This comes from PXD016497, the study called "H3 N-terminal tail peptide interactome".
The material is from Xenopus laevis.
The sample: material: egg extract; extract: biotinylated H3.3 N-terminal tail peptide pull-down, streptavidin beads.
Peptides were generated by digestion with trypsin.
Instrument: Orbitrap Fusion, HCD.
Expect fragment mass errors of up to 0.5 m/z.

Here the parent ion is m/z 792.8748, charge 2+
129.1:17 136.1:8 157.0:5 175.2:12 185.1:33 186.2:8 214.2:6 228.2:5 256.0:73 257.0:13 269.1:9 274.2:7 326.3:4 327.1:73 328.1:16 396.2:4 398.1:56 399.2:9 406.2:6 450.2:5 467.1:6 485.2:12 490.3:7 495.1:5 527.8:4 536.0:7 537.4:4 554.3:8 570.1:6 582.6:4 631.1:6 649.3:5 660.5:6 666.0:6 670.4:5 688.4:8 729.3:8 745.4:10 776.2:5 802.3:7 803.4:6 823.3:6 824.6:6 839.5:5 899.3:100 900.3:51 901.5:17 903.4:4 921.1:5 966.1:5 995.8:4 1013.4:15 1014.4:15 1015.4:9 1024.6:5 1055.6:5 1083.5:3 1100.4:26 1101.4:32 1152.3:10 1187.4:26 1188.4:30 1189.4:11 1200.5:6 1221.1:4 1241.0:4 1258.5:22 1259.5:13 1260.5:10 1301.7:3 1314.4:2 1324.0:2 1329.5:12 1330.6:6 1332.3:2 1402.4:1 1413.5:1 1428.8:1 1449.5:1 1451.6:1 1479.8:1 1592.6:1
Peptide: [Acetyl]-AAAAASSNPGGGPEMVR
ID confidence: firm, 99%
Precursor mass error: -0.7 ppm; Explained intensity: 62%; Bonds covered: 13 of 16; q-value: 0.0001; Order taken from the database: A1-A2, P13-M15
Assignments: 175.2 -> y1, 185.1 -> b2, 256.0 -> b3, 274.2 -> y2, 327.1 -> b4, 398.1 -> b5, 399.2 -> b5 iso1, 450.2 -> y9(2+), 467.1 -> b6-18, 485.2 -> b6, 554.3 -> b7-18, 631.1 -> y5, 670.4 -> y6-18, 688.4 -> y6, 745.4 -> y7, 802.3 -> y8, 823.3 -> b10-17, 899.3 -> y9, 900.3 -> y9 iso1, 1013.4 -> y10, 1083.5 -> y11-17, 1100.4 -> y11, 1187.4 -> y12, 1258.5 -> y13, 1259.5 -> y13 iso1, 1329.5 -> y14, 1330.6 -> y14 iso1